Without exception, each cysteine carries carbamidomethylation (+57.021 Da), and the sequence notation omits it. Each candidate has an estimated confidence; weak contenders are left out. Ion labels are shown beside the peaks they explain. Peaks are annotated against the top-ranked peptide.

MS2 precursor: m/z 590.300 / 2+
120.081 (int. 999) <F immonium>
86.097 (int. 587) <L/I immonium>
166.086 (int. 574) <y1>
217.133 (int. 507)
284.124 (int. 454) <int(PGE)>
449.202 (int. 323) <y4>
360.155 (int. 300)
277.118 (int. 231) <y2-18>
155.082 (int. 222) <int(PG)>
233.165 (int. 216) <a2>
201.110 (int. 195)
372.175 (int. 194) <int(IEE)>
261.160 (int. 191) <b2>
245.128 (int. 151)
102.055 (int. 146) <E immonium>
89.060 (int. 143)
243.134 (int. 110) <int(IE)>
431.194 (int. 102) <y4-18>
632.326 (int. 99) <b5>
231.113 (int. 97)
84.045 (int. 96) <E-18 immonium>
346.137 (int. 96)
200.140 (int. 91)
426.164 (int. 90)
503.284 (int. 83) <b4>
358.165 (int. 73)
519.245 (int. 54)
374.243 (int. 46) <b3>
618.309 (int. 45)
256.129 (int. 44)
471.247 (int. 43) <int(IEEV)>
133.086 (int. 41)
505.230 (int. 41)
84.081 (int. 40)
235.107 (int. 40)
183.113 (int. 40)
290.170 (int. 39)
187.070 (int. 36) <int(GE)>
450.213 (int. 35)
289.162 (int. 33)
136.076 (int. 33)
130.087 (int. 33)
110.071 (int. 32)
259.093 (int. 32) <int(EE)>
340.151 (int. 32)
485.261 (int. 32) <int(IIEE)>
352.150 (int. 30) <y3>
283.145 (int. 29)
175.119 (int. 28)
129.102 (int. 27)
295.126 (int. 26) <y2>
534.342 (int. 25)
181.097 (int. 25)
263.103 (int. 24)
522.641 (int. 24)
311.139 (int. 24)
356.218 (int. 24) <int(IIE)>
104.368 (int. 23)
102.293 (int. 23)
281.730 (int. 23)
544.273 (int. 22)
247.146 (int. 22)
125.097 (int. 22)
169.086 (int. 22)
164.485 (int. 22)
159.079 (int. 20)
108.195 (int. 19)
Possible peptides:
1. FIIEEVPGEF: near certain, 99%
Chemical formula: C57H82N10O17
Calculated monoisotopic mass: 1178.5859 Da
Explained intensity: 64%
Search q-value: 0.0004
Measured neutral mass: 1178.585 Da
Peptide ends: one end was not made by the enzyme

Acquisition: Species sampled: Mus musculus. Sample details: strain: Pkd1 flox/flox; Pax8rtTA; TetOCre; material: primary kidney cell culture; extract: anti-Anks3 immunoprecipitate, 75 kDa gel band. The peptides come from proteins digested with trypsin. The mass spectrometer used for acquisition was Q Exactive Plus.